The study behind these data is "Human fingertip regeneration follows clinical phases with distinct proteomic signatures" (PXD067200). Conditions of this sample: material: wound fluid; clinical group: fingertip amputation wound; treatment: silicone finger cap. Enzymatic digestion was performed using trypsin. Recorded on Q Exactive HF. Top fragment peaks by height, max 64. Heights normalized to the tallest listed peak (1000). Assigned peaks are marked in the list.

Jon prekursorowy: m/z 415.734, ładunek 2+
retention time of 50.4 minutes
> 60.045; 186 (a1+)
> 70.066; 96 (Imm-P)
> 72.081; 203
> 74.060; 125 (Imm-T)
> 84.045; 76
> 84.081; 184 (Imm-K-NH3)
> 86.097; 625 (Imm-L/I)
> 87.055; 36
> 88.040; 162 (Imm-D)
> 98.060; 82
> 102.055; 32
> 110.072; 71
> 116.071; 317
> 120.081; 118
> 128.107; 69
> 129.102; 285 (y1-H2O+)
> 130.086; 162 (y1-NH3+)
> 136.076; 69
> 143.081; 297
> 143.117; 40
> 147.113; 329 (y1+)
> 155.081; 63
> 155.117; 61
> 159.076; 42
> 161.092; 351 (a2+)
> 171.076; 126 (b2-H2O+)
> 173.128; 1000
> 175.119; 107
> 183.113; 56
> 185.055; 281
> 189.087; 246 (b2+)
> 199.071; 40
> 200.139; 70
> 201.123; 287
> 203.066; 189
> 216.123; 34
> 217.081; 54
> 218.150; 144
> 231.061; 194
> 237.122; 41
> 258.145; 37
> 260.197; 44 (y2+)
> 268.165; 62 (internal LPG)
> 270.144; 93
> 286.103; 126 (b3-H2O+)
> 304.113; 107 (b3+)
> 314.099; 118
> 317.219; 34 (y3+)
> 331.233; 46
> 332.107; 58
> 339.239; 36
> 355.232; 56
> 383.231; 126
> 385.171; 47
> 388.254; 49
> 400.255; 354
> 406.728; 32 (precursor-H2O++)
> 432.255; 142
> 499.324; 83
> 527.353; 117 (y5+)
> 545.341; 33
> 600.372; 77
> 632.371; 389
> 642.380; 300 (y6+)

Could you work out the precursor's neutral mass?
829.453 Da, where the mass equals 2 times (m/z − 1.00728).

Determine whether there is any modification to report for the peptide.
Modifications to report: none.

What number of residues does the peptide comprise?
Peptide length = 8 residues.

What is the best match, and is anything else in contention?
STDLPGLK
Confidence in the match: 98%

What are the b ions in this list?
b2 and b3.

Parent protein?
Tenascin (TNC, P24821), residues 1219 to 1226.

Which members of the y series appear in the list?
y1, y2, y3, y5 and y6.

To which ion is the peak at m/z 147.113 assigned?
The signal at m/z 147.113 is annotated y1+: the last residue (K), charge 1+.